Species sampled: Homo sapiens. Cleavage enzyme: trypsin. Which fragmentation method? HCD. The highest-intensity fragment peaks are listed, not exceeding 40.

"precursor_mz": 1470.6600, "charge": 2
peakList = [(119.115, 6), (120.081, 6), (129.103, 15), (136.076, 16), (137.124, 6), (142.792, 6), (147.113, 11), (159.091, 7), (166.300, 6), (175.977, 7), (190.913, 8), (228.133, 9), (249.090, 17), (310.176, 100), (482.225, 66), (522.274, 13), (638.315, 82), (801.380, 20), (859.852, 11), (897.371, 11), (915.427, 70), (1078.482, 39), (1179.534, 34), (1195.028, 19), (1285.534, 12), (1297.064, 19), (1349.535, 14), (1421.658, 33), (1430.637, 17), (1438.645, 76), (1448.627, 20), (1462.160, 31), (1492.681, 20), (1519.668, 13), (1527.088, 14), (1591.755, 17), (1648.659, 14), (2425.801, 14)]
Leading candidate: TM[+15.9949]VGFGPEDDHFVAELTYNYGVGDYK
Probability correct: 0.99
Close rivals: n/a
Mods: oxidation on M2
Molecular formula: C133H186N30O44S
Intensity explained: 74%
Protein: Glyoxalase domain-containing protein 4 (GLOD4, Q9HC38)
Species: Homo sapiens
Interpreted peaks: 147.113 y1 | 310.176 y2 | 482.225 y4 | 638.315 y6 | 801.380 y7 | 915.427 y8 | 1078.482 y9 | 1179.534 y10 | 1421.658 y12 | 1492.681 y13 | 1591.755 y14 | 1195.028 y21^2 | 1297.064 y23^2 | 249.090 b2 | 1349.535 b12 | 1448.627 b13 | 1519.668 b14 | 129.103 y1-H2O | 1462.160 parent-NH3^2 | 120.081 immonium F | 136.076 immonium Y